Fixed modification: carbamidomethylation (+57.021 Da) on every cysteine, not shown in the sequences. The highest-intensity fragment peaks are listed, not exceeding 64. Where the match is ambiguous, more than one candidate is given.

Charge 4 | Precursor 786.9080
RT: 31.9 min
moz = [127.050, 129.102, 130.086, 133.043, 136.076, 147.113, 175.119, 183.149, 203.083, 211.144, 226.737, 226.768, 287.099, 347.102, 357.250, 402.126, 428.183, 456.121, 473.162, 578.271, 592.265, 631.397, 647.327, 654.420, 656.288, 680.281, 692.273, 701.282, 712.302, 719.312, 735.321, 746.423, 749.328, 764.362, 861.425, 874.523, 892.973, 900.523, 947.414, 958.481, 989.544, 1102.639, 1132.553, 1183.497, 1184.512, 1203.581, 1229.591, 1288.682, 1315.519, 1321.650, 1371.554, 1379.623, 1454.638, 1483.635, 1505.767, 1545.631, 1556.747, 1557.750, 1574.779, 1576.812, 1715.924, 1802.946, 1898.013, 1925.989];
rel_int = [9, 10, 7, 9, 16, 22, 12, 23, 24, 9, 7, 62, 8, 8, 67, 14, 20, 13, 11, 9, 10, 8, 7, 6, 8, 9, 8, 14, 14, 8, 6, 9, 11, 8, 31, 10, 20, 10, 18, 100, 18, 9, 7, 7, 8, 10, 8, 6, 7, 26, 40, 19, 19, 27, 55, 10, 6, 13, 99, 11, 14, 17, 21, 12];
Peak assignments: 175.119: y1 +R, 578.271: y5, 764.362: y7 +SV, 861.425: y8 +P, 958.481: y9 +P, 1132.553: y11 +SS, 1229.591: y12 +P, 1321.650: b12, 1505.767: b14 +IA, 1715.924: b16 +PL, 1802.946: b17 +S, 892.973: b17-H2O 2+, 1898.013: b18-H2O, 133.043: imm C(cam)
Top hit: VRLDSPVSNSEHIAPLSLPSSPPSVGSVCR - probable
Calculated mass: 3143.6033 Da; Backbone bonds with an ion: 11 of 29; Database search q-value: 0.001; Protein match: BATXSVSP13 (A0A1L8D5V4); Residues: 114-143; Measured neutral mass: 3143.603 Da; Order not shown by the fragments: V1-H12, I13-A14, P15-L16, S24-V25, G26-C29

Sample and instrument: Venoms from five sympatric pit viper species (Bothrocophias hyoprora, Bothrops taeniatus, Bothrops bilineatus smaragdinus, Bothrops brazili, Bothrops atrox) collected in the wild in the Amazon rainforest were compared. The aim was to see whether venom composition relates to arboreal versus terrestrial habitat or to species dispersal. Venom gland transcriptomes served as the database for shotgun proteomics of venoms pooled per species, each injected three times. Conditions of this sample: material: venom (pooled per species); extract: in-solution tryptic digest (FASP); setting: wild-caught, Amazon rainforest. The digestion used trypsin. The mass spectrometer used for acquisition was Orbitrap Exploris 480.